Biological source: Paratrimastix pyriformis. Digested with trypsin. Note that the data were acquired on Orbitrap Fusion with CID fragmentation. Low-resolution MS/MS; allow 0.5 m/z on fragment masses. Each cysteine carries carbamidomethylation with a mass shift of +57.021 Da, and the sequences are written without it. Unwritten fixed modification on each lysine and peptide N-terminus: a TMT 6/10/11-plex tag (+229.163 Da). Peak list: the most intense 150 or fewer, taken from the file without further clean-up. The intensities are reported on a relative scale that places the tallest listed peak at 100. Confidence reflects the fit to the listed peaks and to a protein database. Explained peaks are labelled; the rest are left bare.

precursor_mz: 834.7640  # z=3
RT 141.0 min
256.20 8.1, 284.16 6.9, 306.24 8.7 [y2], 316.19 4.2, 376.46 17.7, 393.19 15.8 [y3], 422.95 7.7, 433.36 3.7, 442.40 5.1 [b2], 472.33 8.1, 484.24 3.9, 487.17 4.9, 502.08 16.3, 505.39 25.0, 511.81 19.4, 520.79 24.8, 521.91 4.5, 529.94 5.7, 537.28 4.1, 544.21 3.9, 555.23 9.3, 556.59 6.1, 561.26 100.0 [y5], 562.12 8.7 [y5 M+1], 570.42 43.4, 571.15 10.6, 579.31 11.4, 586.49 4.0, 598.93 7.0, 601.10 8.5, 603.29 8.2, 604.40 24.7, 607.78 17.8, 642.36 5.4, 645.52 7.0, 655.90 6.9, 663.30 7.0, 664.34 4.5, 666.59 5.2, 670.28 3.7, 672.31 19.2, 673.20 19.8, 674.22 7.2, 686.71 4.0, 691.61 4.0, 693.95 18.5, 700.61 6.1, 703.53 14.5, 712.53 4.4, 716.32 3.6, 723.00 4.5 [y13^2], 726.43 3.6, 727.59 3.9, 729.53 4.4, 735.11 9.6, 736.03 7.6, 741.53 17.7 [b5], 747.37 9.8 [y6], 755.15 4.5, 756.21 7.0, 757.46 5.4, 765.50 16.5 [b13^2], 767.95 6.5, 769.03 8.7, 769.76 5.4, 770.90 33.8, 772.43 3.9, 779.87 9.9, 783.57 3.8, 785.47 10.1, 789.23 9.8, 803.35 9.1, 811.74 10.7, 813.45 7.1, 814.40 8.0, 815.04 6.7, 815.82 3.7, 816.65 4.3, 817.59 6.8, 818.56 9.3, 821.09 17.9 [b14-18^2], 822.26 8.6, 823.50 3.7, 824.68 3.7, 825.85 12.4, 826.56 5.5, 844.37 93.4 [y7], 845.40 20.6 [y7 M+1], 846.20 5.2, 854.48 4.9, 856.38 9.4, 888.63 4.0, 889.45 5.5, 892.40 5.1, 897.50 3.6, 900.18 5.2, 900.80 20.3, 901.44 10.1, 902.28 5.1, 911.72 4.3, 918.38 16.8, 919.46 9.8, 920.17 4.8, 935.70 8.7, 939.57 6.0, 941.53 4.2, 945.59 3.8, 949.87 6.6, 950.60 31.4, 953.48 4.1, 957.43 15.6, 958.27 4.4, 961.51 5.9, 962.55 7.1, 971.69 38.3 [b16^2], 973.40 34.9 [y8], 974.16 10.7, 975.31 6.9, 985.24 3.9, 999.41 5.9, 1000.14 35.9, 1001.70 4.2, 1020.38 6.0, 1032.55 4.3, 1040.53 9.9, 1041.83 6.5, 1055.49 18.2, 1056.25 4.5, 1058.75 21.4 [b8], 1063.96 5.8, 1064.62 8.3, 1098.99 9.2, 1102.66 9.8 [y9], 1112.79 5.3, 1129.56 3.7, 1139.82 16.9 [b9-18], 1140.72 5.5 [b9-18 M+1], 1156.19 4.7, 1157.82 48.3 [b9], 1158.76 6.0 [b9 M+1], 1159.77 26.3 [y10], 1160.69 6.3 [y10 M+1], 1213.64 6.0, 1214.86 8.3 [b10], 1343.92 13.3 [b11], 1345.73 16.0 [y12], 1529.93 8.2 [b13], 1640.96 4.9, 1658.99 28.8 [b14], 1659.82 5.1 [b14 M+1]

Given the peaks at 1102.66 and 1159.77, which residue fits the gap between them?
The two peaks differ by 57.11; this matches glycine (G), residue mass 57.02.

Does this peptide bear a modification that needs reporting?
No.

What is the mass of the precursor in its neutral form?
2501.270 Da, the result of (m/z minus 1.00728) times 3.

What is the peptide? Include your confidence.
VLLSVDTTVGEGEEPWPASMR
Confidence in the match: 0.99

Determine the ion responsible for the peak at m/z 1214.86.
The peak at m/z 1214.86 is assigned to b10, which represents the first 10 residues (VLLSVDTTVG), charge 1+.